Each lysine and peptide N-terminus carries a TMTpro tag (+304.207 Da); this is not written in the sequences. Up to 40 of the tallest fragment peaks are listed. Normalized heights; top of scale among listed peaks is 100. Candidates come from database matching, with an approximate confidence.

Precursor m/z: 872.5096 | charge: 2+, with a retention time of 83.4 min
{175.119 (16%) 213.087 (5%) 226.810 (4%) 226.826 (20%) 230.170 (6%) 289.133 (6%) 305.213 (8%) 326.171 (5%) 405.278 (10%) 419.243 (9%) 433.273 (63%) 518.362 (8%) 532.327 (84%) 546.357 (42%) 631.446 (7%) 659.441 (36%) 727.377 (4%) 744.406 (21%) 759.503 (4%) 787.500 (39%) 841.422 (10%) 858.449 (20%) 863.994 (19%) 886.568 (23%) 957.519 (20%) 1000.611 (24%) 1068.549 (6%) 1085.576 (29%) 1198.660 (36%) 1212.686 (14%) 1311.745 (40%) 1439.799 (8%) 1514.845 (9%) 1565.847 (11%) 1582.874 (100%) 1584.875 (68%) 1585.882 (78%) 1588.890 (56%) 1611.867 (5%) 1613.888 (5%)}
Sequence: QLIQVNPDILMR, probability 0.99
Modifications: only the fixed ones
Elemental formula: C71[13C]7H135N19[15N]2O21S
Error: +0.5 ppm
Matched intensity: 62%
Cleavages seen: 9 of 11
Order not fixed by the main ion series: P7-D8, L10-M11
Matched peaks:
| m/z | ion |
|---|---|
| 175.119 | y1 |
| 213.087 | internal-PD |
| 289.133 | y2-NH3 |
| 305.213 | intact tag |
| 326.171 | internal-PDI |
| 405.278 | a1 |
| 419.243 | y3 |
| 433.273 | b1 |
| 518.362 | a2 |
| 532.327 | y4 |
| 546.357 | b2 |
| 631.446 | a3 |
| 659.441 | b3 |
| 727.377 | y6-NH3 |
| 744.406 | y6 |
| 759.503 | a4 |
| 787.500 | b4 |
| 841.422 | y7-NH3 |
| 858.449 | y7 |
| 863.994 | parent-NH3 2+ |
| 886.568 | b5 |
| 957.519 | y8 |
| 1000.611 | b6 |
| 1068.549 | y9-NH3 |
| 1085.576 | y9 |
| 1198.660 | y10 |
| 1212.686 | b8 |
| 1311.745 | y11 |

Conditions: Proteins were subjected to digestion with trypsin. Spectra were acquired on Orbitrap Fusion Lumos.